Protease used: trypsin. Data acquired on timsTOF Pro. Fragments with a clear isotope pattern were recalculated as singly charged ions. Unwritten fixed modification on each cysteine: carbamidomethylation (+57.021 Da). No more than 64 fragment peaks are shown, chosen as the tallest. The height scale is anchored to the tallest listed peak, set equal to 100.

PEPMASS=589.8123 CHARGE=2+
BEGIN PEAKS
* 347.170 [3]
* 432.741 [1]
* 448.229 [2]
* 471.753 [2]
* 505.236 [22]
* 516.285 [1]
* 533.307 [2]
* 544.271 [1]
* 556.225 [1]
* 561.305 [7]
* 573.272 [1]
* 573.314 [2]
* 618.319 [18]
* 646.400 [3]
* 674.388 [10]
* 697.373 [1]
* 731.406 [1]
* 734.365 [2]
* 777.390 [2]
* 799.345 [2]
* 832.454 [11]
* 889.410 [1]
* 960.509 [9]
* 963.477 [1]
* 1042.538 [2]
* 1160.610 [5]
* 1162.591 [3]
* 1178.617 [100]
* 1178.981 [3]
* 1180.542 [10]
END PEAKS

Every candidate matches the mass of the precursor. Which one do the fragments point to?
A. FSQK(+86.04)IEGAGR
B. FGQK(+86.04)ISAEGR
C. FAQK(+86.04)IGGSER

Candidate C. Matching b and y ions: 1 for A, 1 for B and 9 for C.

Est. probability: 0.90
What each peak is:
347.170: b3
471.753: y8-H2O^2
505.236: y5
516.285: y9^2
533.307: a4
544.271: b4-NH3
561.305: b4
618.319: y6
674.388: b5
731.406: b6
832.454: y7
960.509: y8
1178.617: prec